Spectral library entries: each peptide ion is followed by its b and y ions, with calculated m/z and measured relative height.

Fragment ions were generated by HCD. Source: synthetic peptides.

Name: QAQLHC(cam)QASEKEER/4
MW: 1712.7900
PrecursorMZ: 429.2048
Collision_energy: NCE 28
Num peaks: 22
175.119 40 y1
200.103 40 b2
281.153 50 y4^2+
304.162 80 y2
369.671 20 b6^2+
379.505 10 y9^3+
389.190 70 y6^2+
424.709 999 y7^2+
425.191 739 y10^3+
433.204 140 y3
462.886 180 y11^3+
488.738 20 y8^2+
505.572 30 y12^3+
529.251 80 y13^3+
561.299 90 y4
568.754 240 y9^2+
637.283 130 y10^2+
690.342 30 y5
693.825 40 y11^2+
738.335 10 b6
777.374 50 y6
848.411 30 y7

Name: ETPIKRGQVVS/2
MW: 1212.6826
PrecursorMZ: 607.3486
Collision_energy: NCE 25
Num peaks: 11
205.118 20 y2
231.098 80 b2
455.759 10 b8^2+
492.303 999 y9^2+
505.293 90 b9^2+
542.827 240 y10^2+
554.827 300 b10^2+
645.368 30 y6
773.463 30 y7
886.547 10 y8
983.600 100 y9

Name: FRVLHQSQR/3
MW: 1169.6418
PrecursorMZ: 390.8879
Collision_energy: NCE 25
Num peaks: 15
175.119 50 y1
259.638 20 y4^2+
303.178 20 y2
304.177 20 b2
327.198 140 b5^2+
328.167 60 y5^2+
390.210 260 y3
391.227 999 b6^2+
403.245 30 b3
434.243 20 y7^2+
434.743 10 b7^2+
516.329 170 b4
518.268 290 y4
653.388 130 b5
655.327 20 y5

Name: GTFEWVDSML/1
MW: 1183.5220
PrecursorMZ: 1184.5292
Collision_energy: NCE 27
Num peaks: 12
263.142 30 y2
306.145 40 b3
435.187 549 b4
465.201 40 y4
564.270 170 y5
621.267 999 b5
720.335 999 b6
750.349 280 y6
835.362 310 b7
879.392 60 y7
922.394 629 b8
1053.435 460 b9

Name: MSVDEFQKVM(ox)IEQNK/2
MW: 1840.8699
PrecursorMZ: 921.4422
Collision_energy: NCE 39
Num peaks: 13
147.113 330 y1
219.080 949 b2
261.156 999 y2
389.214 270 y3
433.175 310 b4
483.223 80 b8^2+
518.257 440 y4
562.218 80 b5
631.341 290 y5
778.376 120 y6
877.445 100 y7
1005.540 90 y8
1064.508 110 b9

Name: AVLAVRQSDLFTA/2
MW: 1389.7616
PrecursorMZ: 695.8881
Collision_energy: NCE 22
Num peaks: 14
171.113 158 b2
191.103 999 y2
284.197 158 b3
338.171 263 y3
355.234 105 b4
470.764 105 b9^2+
527.306 315 b10^2+
600.840 263 b11^2+
651.364 526 b12^2+
937.474 105 y8
940.521 263 b9
1053.605 841 b10
1107.579 105 y10
1200.674 631 b11

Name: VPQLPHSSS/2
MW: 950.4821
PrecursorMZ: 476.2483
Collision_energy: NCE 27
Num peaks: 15
193.082 10 y2
197.128 40 b2
280.114 20 y3
325.187 20 b3
336.695 20 b6^2+
380.211 30 b7^2+
417.173 30 y4
423.727 20 b8^2+
426.714 999 y8^2+
438.271 20 b4
514.226 130 y5
627.310 70 y6
672.383 20 b6
755.368 70 y7
852.421 90 y8

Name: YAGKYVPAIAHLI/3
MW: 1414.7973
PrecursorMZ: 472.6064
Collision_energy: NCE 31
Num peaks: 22
227.145 40 y4^2+
235.108 290 b2
283.687 50 y5^2+
292.129 40 b3
341.682 30 b6^2+
367.732 669 y7^2+
382.245 330 y3
390.208 130 b7^2+
420.224 190 b4
425.727 50 b8^2+
453.282 999 y4
566.366 559 y5
583.287 300 b5
591.356 20 y11^2+
626.874 50 y12^2+
637.403 310 y6
682.356 629 b6
734.456 490 y7
850.446 549 b8
963.530 30 b9
996.588 50 y9
1034.567 20 b10